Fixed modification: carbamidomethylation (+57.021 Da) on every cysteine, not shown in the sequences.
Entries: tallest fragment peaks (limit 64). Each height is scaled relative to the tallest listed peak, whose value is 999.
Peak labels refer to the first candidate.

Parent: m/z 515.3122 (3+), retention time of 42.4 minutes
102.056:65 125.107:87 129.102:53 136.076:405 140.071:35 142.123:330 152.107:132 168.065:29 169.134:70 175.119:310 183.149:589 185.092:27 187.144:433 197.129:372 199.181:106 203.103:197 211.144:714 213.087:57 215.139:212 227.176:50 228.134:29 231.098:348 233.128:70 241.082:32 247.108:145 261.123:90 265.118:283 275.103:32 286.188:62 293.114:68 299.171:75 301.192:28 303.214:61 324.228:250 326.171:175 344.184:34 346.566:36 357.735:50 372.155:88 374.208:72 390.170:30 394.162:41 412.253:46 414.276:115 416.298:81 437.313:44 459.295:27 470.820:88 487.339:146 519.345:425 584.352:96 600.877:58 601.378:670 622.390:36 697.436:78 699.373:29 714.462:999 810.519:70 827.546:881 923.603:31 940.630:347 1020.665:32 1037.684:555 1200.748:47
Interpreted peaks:
y1: 175.119
y2: 303.214
y3: 416.298
y4: 487.339
y5: 601.378
y5²⁺: 301.192
y6: 714.462
y6²⁺: 357.735
y7: 827.546
y7²⁺: 414.276
y8: 940.630
y8²⁺: 470.820
y9: 1037.684
y9²⁺: 519.345
y10: 1200.748
y10²⁺: 600.877
b2: 215.139
b3: 344.184
y2-NH3: 286.188
y5-NH3: 584.352
y6-NH3: 697.436
y7-NH3: 810.519
y8-NH3: 923.603
y9-NH3: 1020.665
b2-H2O: 197.129
b3-H2O: 326.171
b6-H2O: 699.373
a2: 187.144
int(PL-CO): 183.149
int(LI-CO): 199.181
int(TE-CO): 203.103
int(PL): 211.144
int(TE-H2O): 213.087
int(LI): 227.176
int(IN): 228.134
int(TE): 231.098
int(YP-CO): 233.128
int(YP): 261.123
int(EY-CO): 265.118
int(EY-H2O): 275.103
int(EY): 293.114
int(INA): 299.171
int(PLI): 324.228
int(YPL): 374.208
int(TEY): 394.162
int(IINA): 412.253
int(PLII): 437.313
int(PLIINA): 622.390
imm(E): 102.056
imm(Y): 136.076
Peptide: LTEYPLIINAIKR
How sure: very high, 99%
Molecular formula: C72H122N18O19
Theoretical neutral mass: 1542.9134 Da
Error: +0.9 ppm
Share of listed intensity explained: 90%
Taxon: Homo sapiens
Observed mass: 1542.915 Da
Order taken from the database: L1-T2

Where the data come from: Sample: Homo sapiens. Recorded for this sample: material: ejaculated spermatozoa. For digestion, trypsin was used. Fragmentation was done with HCD.